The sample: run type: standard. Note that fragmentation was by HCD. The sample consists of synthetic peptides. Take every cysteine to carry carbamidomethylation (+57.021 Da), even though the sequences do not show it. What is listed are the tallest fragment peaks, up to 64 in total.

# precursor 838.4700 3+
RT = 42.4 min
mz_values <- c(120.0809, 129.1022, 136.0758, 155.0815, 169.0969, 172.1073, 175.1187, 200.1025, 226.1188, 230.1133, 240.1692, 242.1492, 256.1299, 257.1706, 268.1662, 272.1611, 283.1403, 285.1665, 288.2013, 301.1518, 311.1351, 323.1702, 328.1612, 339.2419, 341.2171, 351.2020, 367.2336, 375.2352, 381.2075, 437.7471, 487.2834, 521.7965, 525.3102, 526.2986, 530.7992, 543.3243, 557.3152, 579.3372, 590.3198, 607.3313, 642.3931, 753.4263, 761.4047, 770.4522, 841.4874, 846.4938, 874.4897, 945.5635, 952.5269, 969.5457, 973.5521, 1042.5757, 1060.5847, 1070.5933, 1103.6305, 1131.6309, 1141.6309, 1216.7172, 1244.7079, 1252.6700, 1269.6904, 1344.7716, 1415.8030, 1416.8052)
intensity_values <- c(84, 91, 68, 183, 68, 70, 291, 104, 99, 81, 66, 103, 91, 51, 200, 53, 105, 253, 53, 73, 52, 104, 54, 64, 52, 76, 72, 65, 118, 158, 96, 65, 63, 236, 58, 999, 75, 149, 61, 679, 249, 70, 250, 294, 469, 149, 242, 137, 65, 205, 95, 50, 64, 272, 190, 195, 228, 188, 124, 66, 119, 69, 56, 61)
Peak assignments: 175.1187 (y1), 288.2013 (y2), 375.2352 (y3), 543.3243 (y5), 642.3931 (y6), 770.4522 (y7), 841.4874 (y8), 969.5457 (y9), 1070.5933 (y10), 1141.6309 (y11), 1269.6904 (y12), 285.1665 (b2), 607.3313 (b5), 761.4047 (b7), 381.2075 (b7(2+)), 874.4897 (b8), 437.7471 (b8(2+)), 973.5521 (b9), 487.2834 (b9(2+)), 1060.5847 (b10), 530.7992 (b10(2+)), 1131.6309 (b11), 1244.7079 (b12), 525.3102 (y5-H2O), 526.2986 (y5-NH3), 753.4263 (y7-NH3), 952.5269 (y9-NH3), 1252.6700 (y12-NH3), 1042.5757 (b10-H2O), 521.7965 (b10-H2O(2+)), 557.3152 (b11-H2O(2+)), 257.1706 (a2), 579.3372 (a5), 846.4938 (a8), 945.5635 (a9), 1103.6305 (a11), 1216.7172 (a12), 155.0815 (internal PG), 169.0969 (internal PA), 172.1073 (internal QA-CO), 200.1025 (internal QA), 226.1188 (internal QP), 230.1133 (internal TQ), 242.1492 (internal LQ), 256.1299 (internal PAS), 268.1662 (internal PGL), 272.1611 (internal SAL), 283.1403 (internal QPG), 301.1518 (internal QAT), 323.1702 (internal QPP), 328.1612 (internal QAQ), 367.2336 (internal PGLV)
Peptide: RQPPQPGLVSALQATQAQVPASIR
Confidence: near certain
Modified residues: none; Error: +0.3 ppm; Intensity explained: 91%; Cleavages seen: 18 of 23; Neutral mass: 2512.388 Da; Order not fixed by the main ion series: R1-Q2, P3-Q5, P6-G7, P20-A21